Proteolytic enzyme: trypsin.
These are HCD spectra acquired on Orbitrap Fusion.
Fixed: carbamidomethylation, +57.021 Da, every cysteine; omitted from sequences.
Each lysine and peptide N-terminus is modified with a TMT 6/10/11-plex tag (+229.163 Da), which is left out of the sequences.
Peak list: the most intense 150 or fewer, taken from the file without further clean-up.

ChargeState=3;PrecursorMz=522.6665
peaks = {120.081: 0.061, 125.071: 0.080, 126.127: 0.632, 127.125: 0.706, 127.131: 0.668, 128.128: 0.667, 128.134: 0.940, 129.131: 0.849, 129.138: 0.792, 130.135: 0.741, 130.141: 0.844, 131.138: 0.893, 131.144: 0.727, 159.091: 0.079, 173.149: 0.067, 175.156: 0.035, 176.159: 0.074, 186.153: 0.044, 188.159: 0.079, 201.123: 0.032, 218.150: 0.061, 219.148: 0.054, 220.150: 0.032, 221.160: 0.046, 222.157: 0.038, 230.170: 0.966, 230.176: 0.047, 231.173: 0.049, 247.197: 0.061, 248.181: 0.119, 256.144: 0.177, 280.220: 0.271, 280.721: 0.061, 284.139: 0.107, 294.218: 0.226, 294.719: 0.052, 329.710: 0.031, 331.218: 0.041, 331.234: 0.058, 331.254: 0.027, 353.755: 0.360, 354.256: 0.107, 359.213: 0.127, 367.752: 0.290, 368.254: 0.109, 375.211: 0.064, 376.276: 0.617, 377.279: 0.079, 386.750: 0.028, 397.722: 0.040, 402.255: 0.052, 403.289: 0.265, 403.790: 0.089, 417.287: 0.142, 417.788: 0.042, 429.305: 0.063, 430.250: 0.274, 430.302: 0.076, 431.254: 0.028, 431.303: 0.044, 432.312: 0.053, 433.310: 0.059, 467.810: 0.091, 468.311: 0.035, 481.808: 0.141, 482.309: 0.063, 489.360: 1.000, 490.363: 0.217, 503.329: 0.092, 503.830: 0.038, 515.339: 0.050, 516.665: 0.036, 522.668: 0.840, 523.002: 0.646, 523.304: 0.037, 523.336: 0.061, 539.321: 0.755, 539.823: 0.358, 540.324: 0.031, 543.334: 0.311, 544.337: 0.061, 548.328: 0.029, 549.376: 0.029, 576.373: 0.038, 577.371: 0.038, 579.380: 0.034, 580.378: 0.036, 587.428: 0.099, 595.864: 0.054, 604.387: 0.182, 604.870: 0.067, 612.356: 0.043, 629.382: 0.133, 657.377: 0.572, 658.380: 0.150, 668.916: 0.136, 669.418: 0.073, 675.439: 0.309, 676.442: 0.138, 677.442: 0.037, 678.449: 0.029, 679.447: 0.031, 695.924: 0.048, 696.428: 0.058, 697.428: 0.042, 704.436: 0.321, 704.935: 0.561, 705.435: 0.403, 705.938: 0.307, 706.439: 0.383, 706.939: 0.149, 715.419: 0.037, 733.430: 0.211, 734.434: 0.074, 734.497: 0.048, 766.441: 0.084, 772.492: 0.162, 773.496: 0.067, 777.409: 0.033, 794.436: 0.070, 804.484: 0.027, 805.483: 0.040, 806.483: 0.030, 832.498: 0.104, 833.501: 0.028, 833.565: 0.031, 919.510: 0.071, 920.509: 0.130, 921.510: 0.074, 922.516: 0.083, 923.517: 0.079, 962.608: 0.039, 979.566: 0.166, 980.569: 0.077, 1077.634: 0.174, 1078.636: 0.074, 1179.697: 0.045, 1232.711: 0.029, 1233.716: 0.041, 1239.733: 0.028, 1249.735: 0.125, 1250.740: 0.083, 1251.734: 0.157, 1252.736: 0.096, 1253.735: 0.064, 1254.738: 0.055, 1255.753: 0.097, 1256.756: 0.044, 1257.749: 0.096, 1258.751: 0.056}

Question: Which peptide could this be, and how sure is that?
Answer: KFVEDLK
Certainty: 99%

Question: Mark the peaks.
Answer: imm F at 120.081, reporter ion at 126.127, reporter ion at 127.125, reporter ion at 127.131, reporter ion at 128.128, reporter ion at 128.134, reporter ion at 129.131, reporter ion at 129.138, reporter ion at 130.135, reporter ion at 130.141, reporter ion at 131.138, reporter ion at 131.144, tag ion at 230.170, tag ion isotope at 231.173, b1++ at 294.218, b1++ isotope at 294.719, b2++ at 367.752, b2++ isotope at 368.254, y1+ at 376.276, y1+ isotope at 377.279, b3++ at 417.287, b3++ isotope at 417.788, b4++ at 481.808, b4++ isotope at 482.309, y2+ at 489.360, y2+ isotope at 490.363, precursor-H2O+++ at 516.665, precursor+++ at 522.668, precursor+++ isotope at 523.002, precursor+++ 2nd isotope at 523.336, b5++ at 539.321, b5++ isotope at 539.823, b5++ 2nd isotope at 540.324, b1+ at 587.428, b6++ at 595.864, y3+ at 604.387, y4-H2O+ at 715.419, y4+ at 733.430, y4+ isotope at 734.434, b2+ at 734.497, y5+ at 832.498, y5+ isotope at 833.501, b3+ at 833.565, b4+ at 962.608, y6+ at 979.566, y6+ isotope at 980.569, b5+ at 1077.634, b5+ isotope at 1078.636

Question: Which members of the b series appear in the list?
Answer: b1, b2, b3, b4, b5 and b6.

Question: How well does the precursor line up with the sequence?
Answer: Theoretical m/z = 522.6672, thus error = -1.3 ppm.